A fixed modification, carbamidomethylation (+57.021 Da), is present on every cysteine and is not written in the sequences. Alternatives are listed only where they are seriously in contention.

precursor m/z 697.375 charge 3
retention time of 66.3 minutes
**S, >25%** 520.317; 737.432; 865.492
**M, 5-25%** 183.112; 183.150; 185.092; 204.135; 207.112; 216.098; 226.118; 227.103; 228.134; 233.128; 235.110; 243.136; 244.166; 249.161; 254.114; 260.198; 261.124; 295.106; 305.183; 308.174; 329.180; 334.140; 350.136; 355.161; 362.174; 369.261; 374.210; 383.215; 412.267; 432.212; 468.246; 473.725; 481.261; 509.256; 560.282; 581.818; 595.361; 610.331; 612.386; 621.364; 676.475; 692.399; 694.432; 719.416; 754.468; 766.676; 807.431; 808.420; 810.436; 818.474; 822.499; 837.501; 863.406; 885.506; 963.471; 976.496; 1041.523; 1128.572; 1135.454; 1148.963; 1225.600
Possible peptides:
1) (carb)-VIRPLDQPSSFDATPYIK, probability 0.85
Formula: C95H148N24O29
Calculated mass: 2089.0844 Da
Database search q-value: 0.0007
Order not fixed by the main ion series: V1-R3, P4-D6, S10-F11, P15-Y16, I17-K18
Assigned peaks:
260.198: y2
334.140: int FDA
350.136: int SFD
362.174: int TPY
374.210: int PYI
412.267: b3
520.317: y4
560.282: y15(3+)
621.364: y5
692.399: y6
719.416: b6-H2O
737.432: b6
807.431: y7
837.501: a7
865.492: b7
1041.523: y9
1128.572: y10
1225.600: y11

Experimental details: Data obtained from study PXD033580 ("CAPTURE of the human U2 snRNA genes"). The biological source of the sample is Homo sapiens. Conditions of this sample: strain: HEK293 stably expressing dCas9BAP and BirA; material: crosslinked chromatin; treatment: no guide (dCas9 alone); extract: streptavidin pull-down of biotinylated dCas9 (CAPTURE). Proteins were cut into peptides with trypsin. Instrument and fragmentation method: Q Exactive, HCD.